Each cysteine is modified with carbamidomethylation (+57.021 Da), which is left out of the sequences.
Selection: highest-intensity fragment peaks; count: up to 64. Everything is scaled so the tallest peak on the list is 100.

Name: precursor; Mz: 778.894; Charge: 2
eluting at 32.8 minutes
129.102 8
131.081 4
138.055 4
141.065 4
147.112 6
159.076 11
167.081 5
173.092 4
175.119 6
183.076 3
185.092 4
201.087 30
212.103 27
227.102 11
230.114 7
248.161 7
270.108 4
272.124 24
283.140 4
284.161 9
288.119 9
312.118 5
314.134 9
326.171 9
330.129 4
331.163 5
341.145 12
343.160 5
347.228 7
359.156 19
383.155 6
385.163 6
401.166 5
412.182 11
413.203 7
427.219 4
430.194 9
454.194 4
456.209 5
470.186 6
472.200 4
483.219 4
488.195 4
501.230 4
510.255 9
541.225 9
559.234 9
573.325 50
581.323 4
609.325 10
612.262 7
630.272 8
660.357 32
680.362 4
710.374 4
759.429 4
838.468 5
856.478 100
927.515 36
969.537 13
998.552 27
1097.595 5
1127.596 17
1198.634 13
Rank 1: ASAEAEAAPVSPEVTK
Est. probability: 0.99
Monoisotopic mass: 1555.7730 Da
Bond coverage: 13 of 15
Protein match: Microtubule associated protein 1B (MAP1B, A0A5F9DI35)
Species: Oryctolagus cuniculus
Precursor neutral mass: 1555.773 Da
Fragment assignments:
129.102 8 [y1-H2O]
131.081 4 [a2]
138.055 4 [none]
141.065 4 [b2-H2O]
147.112 6 [y1]
159.076 11 [b2]
167.081 5 [SP-H2O internal]
173.092 4 [AE-CO internal]
175.119 6 [none]
183.076 3 [AE-H2O internal]
185.092 4 [SP internal]
201.087 30 [AE internal]
212.103 27 [b3-H2O]
227.102 11 [PE internal]
230.114 7 [b3]
248.161 7 [y2]
270.108 4 [SAE-H2O internal]
272.124 24 [AEA internal]
283.140 4 [none]
284.161 9 [PVS internal]
288.119 9 [SAE internal]
312.118 5 [EAE-H2O internal]
314.134 9 [SPE internal]
326.171 9 [PEV internal]
330.129 4 [EAE internal]
331.163 5 [a4]
341.145 12 [b4-H2O]
343.160 5 [AEAA internal]
347.228 7 [y3]
359.156 19 [b4]
383.155 6 [none]
385.163 6 [none]
401.166 5 [AEAE internal]
412.182 11 [b5-H2O]
413.203 7 [VSPE internal]
427.219 4 [PEVT internal]
430.194 9 [b5]
454.194 4 [none]
456.209 5 [none]
470.186 6 [none]
472.200 4 [none]
483.219 4 [none]
488.195 4 [none]
501.230 4 [none]
510.255 9 [PVSPE internal]
541.225 9 [b6-H2O]
559.234 9 [b6]
573.325 50 [y5]
581.323 4 [none]
609.325 10 [PVSPEV internal]
612.262 7 [b7-H2O]
630.272 8 [b7]
660.357 32 [y6]
680.362 4 [none]
710.374 4 [none]
759.429 4 [y7]
838.468 5 [y8-H2O]
856.478 100 [y8]
927.515 36 [y9]
969.537 13 [none]
998.552 27 [y10]
1097.595 5 [none]
1127.596 17 [y11]
1198.634 13 [y12]

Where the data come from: The sample was obtained from Oryctolagus cuniculus. The sample: material: brain-derived extracellular vesicles. Protease: trypsin. For these measurements the instrument was Orbitrap Exploris 240.